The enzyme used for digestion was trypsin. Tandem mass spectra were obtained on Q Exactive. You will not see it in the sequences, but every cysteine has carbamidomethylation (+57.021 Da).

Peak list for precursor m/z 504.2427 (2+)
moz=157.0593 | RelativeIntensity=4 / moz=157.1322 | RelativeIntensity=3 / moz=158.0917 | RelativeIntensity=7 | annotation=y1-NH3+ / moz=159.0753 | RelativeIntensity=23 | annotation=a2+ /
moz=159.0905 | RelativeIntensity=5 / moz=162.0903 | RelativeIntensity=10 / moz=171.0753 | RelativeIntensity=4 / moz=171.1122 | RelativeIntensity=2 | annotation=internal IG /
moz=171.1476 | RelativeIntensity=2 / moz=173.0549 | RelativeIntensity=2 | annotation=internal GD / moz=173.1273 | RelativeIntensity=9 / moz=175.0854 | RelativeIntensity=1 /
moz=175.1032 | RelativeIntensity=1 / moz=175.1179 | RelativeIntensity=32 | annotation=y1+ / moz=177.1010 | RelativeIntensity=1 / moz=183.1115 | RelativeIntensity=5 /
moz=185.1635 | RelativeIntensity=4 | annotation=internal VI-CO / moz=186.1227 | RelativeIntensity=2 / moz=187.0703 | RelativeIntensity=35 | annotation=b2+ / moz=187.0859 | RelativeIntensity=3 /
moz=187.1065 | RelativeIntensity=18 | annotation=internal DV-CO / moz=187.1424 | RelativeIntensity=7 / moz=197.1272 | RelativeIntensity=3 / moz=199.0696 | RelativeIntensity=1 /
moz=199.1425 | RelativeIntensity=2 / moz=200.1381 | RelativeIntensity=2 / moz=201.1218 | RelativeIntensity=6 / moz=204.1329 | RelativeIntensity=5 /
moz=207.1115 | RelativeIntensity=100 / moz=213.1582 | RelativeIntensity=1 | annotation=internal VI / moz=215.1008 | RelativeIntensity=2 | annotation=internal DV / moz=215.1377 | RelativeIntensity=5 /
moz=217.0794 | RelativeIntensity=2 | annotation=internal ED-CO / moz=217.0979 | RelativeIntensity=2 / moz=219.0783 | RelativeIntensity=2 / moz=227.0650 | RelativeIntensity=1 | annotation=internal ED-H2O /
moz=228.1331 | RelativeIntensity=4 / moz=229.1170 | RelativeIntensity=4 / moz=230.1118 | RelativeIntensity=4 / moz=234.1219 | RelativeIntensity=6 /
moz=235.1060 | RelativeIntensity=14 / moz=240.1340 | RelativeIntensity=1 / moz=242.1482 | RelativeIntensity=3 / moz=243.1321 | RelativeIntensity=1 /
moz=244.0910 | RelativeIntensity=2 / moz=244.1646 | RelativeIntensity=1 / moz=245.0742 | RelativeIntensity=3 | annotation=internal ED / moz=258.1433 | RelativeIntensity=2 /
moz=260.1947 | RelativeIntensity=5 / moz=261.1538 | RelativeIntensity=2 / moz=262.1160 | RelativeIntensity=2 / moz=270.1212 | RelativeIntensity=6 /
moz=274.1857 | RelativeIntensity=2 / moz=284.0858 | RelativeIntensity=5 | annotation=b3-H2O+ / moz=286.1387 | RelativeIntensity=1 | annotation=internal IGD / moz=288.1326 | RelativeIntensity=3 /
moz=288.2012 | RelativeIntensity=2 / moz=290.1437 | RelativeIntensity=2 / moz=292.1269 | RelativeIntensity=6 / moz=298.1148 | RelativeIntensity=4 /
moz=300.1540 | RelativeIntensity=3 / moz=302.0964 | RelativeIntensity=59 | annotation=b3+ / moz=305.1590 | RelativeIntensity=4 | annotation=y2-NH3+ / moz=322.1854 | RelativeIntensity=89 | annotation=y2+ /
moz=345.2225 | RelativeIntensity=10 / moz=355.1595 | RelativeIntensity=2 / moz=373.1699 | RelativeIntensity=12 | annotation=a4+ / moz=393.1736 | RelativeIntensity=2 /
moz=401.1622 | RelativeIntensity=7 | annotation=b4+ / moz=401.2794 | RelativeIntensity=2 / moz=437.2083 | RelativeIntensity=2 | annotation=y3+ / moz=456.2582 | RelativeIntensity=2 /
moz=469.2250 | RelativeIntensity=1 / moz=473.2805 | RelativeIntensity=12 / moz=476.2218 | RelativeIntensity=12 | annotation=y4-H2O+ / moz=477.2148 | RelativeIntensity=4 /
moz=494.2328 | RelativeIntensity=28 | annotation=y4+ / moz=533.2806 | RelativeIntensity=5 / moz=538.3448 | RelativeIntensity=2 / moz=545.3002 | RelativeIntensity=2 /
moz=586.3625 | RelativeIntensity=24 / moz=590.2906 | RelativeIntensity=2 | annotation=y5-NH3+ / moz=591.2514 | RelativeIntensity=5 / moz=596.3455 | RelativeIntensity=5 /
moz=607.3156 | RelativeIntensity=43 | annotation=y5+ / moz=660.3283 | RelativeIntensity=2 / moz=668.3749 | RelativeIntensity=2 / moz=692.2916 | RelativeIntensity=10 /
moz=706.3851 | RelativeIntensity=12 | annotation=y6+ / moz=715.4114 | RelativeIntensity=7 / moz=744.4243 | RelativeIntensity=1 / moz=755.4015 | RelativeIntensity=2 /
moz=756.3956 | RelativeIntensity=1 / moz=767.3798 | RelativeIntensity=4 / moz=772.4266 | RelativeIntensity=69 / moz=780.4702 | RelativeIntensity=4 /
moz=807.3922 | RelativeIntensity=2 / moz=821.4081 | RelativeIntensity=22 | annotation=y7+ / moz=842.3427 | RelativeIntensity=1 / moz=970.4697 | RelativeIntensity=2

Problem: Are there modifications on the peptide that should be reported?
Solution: No, none.

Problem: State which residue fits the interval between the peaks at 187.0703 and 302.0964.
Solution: A residue mass of 115.0269, that of aspartate (D), matches the observed gap of 115.0261.

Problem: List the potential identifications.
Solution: {"GEDVIGDFR": "99%"}

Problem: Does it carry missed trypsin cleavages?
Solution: No missed sites.

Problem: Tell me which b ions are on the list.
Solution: b2, b3 and b4.

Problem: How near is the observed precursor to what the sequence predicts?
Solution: The calculated m/z comes out at 504.2433, for an error of -1.1 ppm.

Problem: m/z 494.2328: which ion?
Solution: The ion y4+ accounts for m/z 494.2328: the last 4 residues (GDFR), charge 1+.